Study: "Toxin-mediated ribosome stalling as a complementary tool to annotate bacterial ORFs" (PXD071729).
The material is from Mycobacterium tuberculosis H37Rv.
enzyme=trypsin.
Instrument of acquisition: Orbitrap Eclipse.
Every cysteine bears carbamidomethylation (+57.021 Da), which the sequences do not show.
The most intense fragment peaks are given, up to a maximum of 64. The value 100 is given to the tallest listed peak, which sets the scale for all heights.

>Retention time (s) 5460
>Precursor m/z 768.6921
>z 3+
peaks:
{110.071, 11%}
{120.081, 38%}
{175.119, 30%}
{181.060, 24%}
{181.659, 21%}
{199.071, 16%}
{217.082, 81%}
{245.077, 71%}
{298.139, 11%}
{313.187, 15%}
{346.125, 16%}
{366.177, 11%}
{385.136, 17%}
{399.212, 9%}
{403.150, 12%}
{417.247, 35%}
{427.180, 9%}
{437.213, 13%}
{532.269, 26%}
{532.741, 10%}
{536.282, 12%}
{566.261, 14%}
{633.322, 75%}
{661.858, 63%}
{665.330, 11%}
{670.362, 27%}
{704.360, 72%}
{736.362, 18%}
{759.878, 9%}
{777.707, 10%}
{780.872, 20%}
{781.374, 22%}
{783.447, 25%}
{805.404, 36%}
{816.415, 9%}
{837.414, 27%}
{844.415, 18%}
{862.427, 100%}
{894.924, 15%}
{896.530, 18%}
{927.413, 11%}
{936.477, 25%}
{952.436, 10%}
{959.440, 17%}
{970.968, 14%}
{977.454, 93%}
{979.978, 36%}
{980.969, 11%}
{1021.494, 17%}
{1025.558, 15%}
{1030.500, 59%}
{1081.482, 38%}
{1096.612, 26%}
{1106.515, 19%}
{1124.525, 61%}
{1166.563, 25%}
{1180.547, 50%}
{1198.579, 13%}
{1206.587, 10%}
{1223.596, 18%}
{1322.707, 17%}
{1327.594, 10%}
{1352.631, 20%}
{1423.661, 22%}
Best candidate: DETGIDLHAEVFDGTATDLER (confidence 0.99)
Modified residues: none
Monoisotopic mass: 2303.0553 Da
Intensity explained: 71%
Bonds covered: 18 of 20
Protein: Phenolphthiocerol/phthiocerol polyketide synthase subunit E (ppsE, P9WQE1)
Residues whose order the peaks leave open: D1-E2, L19-E20
Matched peaks:
mz,ion
110.07,immonium H
120.08,immonium F
175.12,y1
217.08,a2
245.08,b2
346.13,b3
366.18,internal DLH
385.14,b4-H2O
403.15,b4
417.25,y3
437.21,internal DLHA
532.27,y4
633.32,y5
704.36,y6
780.87,y14++
781.37,y14++ 13C
805.40,y7
837.41,y15++
844.42,y8-H2O
862.43,y8
894.92,y16++
952.44,b9
959.44,y9-H2O
970.97,y18-H2O++
977.45,y9
979.98,y18++
1021.49,y19-H2O++
1030.50,y19++
1081.48,b10
1106.52,y10-H2O
1124.53,y10
1180.55,b11
1223.60,y11
1352.63,y12
1423.66,y13
Likely co-fragmented peptide: VNPEAELLTAVSHR/2 at m/z 768.41, with y3 399.21, y6 670.36, y7 783.45, y8 896.53, y10 1096.61, y12 1322.71